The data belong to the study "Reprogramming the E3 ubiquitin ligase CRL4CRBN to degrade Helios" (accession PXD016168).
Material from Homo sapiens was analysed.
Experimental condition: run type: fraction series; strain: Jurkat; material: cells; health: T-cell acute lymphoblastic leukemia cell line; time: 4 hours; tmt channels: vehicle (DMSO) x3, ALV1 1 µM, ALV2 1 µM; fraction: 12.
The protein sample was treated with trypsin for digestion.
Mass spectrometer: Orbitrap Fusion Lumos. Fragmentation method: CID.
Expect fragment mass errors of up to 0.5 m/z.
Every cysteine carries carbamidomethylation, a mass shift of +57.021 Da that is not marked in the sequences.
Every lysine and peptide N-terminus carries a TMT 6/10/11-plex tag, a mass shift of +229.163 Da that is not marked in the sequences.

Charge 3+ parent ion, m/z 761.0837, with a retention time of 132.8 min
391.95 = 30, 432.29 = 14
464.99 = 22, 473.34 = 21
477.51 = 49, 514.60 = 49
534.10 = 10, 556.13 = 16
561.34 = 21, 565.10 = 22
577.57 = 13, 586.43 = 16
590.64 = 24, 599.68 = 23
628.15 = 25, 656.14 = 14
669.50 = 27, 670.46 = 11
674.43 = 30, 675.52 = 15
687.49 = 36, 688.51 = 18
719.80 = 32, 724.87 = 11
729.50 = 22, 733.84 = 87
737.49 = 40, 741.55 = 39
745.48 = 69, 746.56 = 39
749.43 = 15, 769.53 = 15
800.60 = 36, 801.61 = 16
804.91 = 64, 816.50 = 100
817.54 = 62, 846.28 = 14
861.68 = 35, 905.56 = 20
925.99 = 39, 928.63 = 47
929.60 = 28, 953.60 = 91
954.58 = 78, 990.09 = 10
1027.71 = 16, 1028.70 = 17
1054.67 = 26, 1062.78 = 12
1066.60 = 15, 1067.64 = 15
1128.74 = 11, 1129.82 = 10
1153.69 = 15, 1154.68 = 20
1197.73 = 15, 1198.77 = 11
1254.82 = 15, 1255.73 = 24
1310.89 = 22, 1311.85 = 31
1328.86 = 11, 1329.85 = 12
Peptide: NELTIQVTSLHAALEQER - confident, 99%
Modifications: only the fixed ones
Formula: C95[13C]4H166N27[15N]O33
Precursor error: +0.7 ppm
Intensity explained: 64%
Cleavages seen: 14 of 17
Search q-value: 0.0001
Source protein: G kinase-anchoring protein 1 (GKAP1, Q5VSY0)
Neutral mass: 2280.229 Da
Residues the ladder does not order: N1-E2, Q16-R18
Explained peaks: 432.29 is y3, 473.34 is b2, 477.51 is y8^2, 534.10 is y9^2, 561.34 is y4, 577.57 is y10^2, 586.43 is b3, 628.15 is y11^2, 656.14 is b10-H2O^2, 669.50 is b4-H2O, 674.43 is y5, 675.52 is y5+i, 687.49 is b4, 688.51 is b4+i, 733.84 is b11^2, 741.55 is y13^2, 745.48 is y6, 746.56 is y6+i, 800.60 is b5, 801.61 is b5+i, 804.91 is b13^2, 816.50 is y7, 817.54 is y7+i, 925.99 is b15^2, 928.63 is b6, 929.60 is b6+i, 953.60 is y8, 1027.71 is b7, 1066.60 is y9, 1128.74 is b8, 1129.82 is b8+i, 1153.69 is y10, 1197.73 is b9-H2O, 1198.77 is b9-H2O+i, 1254.82 is y11, 1310.89 is b10-H2O, 1328.86 is b10